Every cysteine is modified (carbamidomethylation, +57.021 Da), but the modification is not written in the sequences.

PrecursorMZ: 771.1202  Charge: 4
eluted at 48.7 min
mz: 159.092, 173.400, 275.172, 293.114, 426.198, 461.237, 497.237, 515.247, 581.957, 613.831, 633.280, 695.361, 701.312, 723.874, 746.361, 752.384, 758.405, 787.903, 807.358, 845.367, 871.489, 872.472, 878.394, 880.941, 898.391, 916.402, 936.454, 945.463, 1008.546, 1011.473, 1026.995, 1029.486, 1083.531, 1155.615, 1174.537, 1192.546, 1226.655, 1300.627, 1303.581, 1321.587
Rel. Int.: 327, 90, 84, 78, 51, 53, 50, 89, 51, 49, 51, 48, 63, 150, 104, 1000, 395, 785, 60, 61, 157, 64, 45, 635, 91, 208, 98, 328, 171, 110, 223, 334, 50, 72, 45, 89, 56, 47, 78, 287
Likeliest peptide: AN(deam)GSIAN(deam)ASGALYEWAGGYAFHLPTVADAGK - 95%
Modifications: deamidation on N2 and deamidation on N7
Error: +0.0 ppm
Intensity explained: 92%
Protein: Uncharacterized protein (FEAC_09450, A0A0D8FVC6)
Location: 639-669
Order taken from the database: A1-A6, N7-A8, S9-G10, P24-V26, A27-D28, A29-K31
Identified fragments:
m/z 275.172: y3
m/z 461.237: y5
m/z 758.405: y8
m/z 871.489: y9
m/z 1008.546: y10
m/z 1155.615: y11
m/z 1226.655: y12
m/z 613.831: y12(2+)
m/z 695.361: y13(2+)
m/z 723.874: y14(2+)
m/z 752.384: y15(2+)
m/z 787.903: y16(2+)
m/z 880.941: y17(2+)
m/z 945.463: y18(2+)
m/z 1026.995: y19(2+)
m/z 1083.531: y20(2+)
m/z 515.247: b6
m/z 701.312: b8
m/z 845.367: b10
m/z 916.402: b11
m/z 1029.486: b12
m/z 1192.546: b13
m/z 1321.587: b14
m/z 936.454: y18-18(2+)
m/z 426.198: b5-18
m/z 497.237: b6-18
m/z 898.391: b11-18
m/z 1011.473: b12-18
m/z 1174.537: b13-18
m/z 1303.581: b14-18
m/z 293.114: internal-YE
m/z 159.092: imm(W)

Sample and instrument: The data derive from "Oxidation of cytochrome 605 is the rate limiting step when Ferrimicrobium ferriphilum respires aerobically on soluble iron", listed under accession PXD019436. This sample is of Ferrimicrobium acidiphilum DSM 19497 origin. Conditions of this sample: run type: fraction series; strain: DSM 19497; material: cells; fraction: basic reverse phase fraction 02. Proteins were proteolysed with trypsin. Acquisition details: instrument Orbitrap Fusion, fragmentation HCD.